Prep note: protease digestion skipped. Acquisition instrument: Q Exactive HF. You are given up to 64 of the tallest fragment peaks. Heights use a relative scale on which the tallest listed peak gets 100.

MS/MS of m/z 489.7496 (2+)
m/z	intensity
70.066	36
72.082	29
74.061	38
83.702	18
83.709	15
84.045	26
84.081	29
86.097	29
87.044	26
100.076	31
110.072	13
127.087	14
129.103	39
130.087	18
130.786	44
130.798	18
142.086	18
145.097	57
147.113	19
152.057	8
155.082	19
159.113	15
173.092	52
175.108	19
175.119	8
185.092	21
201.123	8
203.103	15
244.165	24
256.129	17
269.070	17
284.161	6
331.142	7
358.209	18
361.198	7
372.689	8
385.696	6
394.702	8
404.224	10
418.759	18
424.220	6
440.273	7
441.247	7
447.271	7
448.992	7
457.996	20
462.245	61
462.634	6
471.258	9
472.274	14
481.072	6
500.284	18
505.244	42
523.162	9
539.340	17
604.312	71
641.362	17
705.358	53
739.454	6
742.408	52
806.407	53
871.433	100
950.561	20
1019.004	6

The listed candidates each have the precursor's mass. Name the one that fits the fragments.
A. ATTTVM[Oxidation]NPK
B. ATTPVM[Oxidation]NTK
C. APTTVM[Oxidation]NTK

A

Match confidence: 99%
Peak annotations:
m/z 147.113: y(1)
m/z 244.165: y(2)
m/z 358.209: y(3)
m/z 505.244: y(4)
m/z 604.312: y(5)
m/z 705.358: y(6)
m/z 806.407: y(7)
m/z 173.092: b(2)
m/z 129.103: y(1)-H2O
m/z 130.087: y(1)-NH3
m/z 441.247: y(4)-CH4SO
m/z 641.362: y(6)-CH4SO
m/z 742.408: y(7)-CH4SO
m/z 394.702: y(7)-H2O++
m/z 155.082: b(2)-H2O
m/z 256.129: b(3)-H2O
m/z 145.097: a(2)
m/z 70.066: P immonium
m/z 72.082: V immonium
m/z 74.061: T immonium
m/z 84.081: K-NH3 immonium